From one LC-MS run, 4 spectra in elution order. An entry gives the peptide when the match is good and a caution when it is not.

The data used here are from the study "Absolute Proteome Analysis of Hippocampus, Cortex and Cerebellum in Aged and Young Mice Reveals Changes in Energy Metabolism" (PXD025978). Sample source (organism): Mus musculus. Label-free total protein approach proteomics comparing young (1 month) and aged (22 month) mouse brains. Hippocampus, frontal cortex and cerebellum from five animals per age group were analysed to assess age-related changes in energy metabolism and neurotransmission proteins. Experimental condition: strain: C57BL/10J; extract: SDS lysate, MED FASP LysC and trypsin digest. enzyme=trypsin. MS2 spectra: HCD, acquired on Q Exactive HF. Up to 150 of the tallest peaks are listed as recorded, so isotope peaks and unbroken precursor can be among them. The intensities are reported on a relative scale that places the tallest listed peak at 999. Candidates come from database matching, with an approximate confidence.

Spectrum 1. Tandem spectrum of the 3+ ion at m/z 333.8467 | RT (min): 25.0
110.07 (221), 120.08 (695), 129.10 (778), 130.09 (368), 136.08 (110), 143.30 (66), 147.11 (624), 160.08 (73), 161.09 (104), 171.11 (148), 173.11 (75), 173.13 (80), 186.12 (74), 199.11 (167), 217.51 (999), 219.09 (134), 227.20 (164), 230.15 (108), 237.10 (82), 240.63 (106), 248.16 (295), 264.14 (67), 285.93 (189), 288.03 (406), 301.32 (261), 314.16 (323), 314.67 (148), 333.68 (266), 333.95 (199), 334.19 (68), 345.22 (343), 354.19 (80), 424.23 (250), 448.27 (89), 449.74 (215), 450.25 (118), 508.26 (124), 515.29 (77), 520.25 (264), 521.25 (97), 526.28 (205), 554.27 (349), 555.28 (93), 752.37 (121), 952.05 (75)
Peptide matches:
1. TSRYFPTK: 90%
Monoisotopic mass: 998.5185 Da
Error: -0.3 ppm
Protein match: Sodium-driven chloride bicarbonate exchanger (Slc4a10, Q5DTL9)
Identified fragments:
- y1+, 147.11
- y2+, 248.16
- y3+, 345.22
- y3++, 173.11
- y7++, 449.74
- b4+, 508.26
- b6+, 752.37
- y1-H2O+, 129.10
- y1-NH3+, 130.09
- y2-H2O+, 230.15
- a2+, 161.09
- internal SRYF, 554.27
- immonium F, 120.08
- immonium Y, 136.08
- y7++ isotope, 450.25
- internal SRYF isotope, 555.28

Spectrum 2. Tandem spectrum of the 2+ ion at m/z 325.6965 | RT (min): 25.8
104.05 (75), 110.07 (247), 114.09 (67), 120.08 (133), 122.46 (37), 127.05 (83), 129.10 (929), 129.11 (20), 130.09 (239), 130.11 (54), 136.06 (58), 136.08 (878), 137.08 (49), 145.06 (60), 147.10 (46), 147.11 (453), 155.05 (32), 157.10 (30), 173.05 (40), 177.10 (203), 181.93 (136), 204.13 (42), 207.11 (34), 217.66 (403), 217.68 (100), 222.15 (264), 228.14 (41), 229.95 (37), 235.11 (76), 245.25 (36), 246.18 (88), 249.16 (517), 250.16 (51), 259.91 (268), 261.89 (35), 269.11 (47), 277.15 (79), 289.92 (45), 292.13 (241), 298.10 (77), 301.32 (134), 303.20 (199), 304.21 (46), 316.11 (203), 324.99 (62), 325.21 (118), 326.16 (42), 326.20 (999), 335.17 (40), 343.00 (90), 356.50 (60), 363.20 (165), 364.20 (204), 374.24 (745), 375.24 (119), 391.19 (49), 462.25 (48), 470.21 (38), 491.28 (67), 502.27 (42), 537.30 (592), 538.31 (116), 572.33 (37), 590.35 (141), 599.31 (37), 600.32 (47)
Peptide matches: unknown

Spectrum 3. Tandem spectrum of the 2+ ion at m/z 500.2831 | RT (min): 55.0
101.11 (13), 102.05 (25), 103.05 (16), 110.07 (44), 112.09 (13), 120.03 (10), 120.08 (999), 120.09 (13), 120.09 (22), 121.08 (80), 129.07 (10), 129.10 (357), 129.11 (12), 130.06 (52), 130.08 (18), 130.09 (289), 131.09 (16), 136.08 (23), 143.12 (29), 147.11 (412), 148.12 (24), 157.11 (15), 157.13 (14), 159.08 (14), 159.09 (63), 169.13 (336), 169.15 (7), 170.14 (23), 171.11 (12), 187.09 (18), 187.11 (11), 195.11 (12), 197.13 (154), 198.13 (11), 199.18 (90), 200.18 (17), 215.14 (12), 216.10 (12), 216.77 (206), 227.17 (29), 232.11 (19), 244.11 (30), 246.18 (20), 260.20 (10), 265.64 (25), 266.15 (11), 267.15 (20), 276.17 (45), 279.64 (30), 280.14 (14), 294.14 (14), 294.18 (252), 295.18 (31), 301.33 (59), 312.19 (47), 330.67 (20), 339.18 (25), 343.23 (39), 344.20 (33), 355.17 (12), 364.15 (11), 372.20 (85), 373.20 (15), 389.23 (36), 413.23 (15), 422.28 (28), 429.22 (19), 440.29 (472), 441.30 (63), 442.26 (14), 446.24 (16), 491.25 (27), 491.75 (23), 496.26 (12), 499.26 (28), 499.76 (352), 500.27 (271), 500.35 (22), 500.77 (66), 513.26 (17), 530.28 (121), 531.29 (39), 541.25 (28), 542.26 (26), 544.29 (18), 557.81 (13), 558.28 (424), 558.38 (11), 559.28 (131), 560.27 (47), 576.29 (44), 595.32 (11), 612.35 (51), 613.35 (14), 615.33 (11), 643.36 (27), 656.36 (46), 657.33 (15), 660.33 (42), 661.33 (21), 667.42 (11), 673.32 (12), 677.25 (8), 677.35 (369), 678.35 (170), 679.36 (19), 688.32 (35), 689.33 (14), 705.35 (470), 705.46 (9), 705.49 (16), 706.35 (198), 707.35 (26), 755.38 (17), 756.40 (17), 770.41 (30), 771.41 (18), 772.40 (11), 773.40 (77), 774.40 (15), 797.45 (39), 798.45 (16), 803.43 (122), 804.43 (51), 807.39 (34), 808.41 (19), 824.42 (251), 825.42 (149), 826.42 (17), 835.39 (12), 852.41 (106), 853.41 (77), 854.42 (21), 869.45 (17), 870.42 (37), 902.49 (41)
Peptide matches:
1. RTNSTPVPK: 55%
2. PVFTDPPVK: 20%
The evidence is split between these peptides.
Identified fragments for the first candidate:
- y1+, 147.11
- y3+, 343.23
- y4+, 440.29
- b3+, 372.20
- b5+, 560.27
- b6+, 657.33
- b7+, 756.40
- y1-H2O+, 129.10
- y1-NH3+, 130.09
- y4-H2O+, 422.28
- y8-H2O++, 413.23
- b3-NH3+, 355.17
- a1+, 129.11
- a3+, 344.20
- immonium K, 101.11
- immonium R-NH3, 112.09
- y1-NH3+ isotope, 131.09
- y1+ isotope, 148.12
- b3+ isotope, 373.20

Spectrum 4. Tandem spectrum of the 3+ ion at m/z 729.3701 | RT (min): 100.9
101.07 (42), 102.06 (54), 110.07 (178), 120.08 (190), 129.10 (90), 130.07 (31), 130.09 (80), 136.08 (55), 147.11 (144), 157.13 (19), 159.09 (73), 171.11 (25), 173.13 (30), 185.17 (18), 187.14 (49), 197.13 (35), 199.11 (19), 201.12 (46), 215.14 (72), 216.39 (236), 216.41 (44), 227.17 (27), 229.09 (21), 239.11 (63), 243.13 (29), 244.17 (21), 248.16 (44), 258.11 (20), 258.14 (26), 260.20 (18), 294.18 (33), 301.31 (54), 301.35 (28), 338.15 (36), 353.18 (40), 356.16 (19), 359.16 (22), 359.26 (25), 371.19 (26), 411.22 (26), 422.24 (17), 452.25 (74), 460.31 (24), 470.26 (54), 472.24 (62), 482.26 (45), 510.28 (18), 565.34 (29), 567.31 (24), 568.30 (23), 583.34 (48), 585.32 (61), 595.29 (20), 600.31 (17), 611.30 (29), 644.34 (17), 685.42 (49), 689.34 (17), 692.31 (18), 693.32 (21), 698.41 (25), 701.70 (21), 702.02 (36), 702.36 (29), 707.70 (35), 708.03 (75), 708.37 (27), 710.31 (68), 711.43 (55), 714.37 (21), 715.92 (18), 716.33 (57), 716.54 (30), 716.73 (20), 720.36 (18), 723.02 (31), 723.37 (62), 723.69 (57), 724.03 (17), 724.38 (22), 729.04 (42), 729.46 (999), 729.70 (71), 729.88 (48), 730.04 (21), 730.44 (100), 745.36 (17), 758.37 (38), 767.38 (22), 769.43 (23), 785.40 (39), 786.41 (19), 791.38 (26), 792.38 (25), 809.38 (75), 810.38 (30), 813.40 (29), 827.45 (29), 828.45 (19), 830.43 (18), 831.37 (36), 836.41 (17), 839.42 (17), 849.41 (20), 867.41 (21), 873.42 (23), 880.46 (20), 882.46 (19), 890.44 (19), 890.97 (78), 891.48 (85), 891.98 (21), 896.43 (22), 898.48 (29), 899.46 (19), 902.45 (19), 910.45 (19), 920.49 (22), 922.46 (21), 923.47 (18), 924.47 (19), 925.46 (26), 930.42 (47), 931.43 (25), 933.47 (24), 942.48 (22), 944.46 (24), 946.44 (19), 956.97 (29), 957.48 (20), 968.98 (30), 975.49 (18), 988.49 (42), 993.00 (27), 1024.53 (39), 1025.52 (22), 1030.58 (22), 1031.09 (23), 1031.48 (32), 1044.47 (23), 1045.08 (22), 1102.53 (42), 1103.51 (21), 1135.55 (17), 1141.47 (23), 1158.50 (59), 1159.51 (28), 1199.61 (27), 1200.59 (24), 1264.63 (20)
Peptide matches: unknown